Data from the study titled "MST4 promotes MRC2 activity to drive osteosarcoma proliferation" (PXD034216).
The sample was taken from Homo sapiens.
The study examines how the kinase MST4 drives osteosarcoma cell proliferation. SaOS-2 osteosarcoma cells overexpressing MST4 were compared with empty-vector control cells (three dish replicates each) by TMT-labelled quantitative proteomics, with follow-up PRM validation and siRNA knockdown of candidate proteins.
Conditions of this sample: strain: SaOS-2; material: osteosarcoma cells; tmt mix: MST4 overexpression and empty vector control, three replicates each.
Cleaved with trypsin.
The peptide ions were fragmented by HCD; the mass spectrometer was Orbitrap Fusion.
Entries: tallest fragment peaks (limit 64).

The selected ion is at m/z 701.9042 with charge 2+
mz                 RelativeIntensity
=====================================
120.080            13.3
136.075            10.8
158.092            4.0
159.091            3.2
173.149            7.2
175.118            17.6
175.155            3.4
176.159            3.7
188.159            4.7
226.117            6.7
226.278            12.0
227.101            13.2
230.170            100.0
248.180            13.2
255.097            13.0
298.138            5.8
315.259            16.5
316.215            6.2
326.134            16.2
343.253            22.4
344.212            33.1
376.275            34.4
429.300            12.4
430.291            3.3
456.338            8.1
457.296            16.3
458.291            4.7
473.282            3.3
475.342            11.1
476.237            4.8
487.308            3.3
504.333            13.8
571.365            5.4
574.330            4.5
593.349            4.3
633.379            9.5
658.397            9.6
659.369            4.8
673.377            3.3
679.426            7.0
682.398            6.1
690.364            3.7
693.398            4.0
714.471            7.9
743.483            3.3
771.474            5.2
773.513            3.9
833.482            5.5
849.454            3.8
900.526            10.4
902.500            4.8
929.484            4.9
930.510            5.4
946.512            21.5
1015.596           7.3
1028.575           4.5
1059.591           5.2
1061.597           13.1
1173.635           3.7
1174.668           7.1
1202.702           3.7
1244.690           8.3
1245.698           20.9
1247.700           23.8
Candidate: [+229.1629]-NIPQFTLANR
Confidence: secure, 99%
Alternatives: nothing close
Elemental formula: C60[13C]4H104N17[15N]O17 | Error: +0.5 ppm | Share of listed intensity explained: 36% | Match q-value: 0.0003 | From protein: AFG1-like ATPase (AFG1L, Q8WV93) | Residues: 375-384 | Organism: Homo sapiens | Observed mass: 1401.794 Da
Fragment matches: 230.170 is cleaved tag, 344.212 is b_1, 946.512 is y_8, 175.118 is y_1, 457.296 is b_2, 120.080 is immonium F, 429.300 is a_2, 316.215 is a_1, 1059.591 is y_9, 929.484 is y_8-NH3, 574.330 is y_5, 158.092 is y_1-NH3, 849.454 is y_7, 473.282 is y_4